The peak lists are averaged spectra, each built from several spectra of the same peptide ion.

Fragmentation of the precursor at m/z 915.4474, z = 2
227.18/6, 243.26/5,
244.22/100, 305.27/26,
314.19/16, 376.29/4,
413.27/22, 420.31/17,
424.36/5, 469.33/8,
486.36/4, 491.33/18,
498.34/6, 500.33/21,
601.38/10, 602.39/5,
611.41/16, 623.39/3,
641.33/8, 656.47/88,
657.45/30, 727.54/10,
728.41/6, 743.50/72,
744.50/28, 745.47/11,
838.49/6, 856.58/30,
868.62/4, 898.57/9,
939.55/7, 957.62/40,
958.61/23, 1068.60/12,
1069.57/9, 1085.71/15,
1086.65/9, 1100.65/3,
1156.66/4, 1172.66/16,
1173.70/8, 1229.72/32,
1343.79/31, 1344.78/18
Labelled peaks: 656.47 y6 | 743.50 y7 | 856.58 y8 | 957.62 y9 | 1085.71 y10 | 1172.66 y11 | 1229.72 y12 | 1343.79 y13 | 601.38 b6 | 227.18 y2-NH3 | 838.49 y8-H2O | 939.55 y9-H2O | 1068.60 y10-NH3 | 469.33 b5-H2O | 641.33 b7-NH3 | 1156.66 b12-H2O | 244.22 y2 or a3 | 727.54 b8-H2O or y14-H2O^2 | 602.39 b6 M+1 | 657.45 y6 M+1 | 744.50 y7 M+1 | 958.61 y9 M+1 | 1086.65 y10 M+1 | 1173.70 y11 M+1 | 1344.78 y13 M+1
Rank 1: AAESQNGSQTLSPSEVPK
Probability correct: 99%
Elemental formula: C75H124N22O31 | Calculated mass: 1828.8803 Da | Intensity explained: 75% | Bonds covered: 8 of 17

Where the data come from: The sample derives from Zea mays. Note that fragmentation was by HCD. Fragment masses are of low resolution, good to about 0.5 m/z.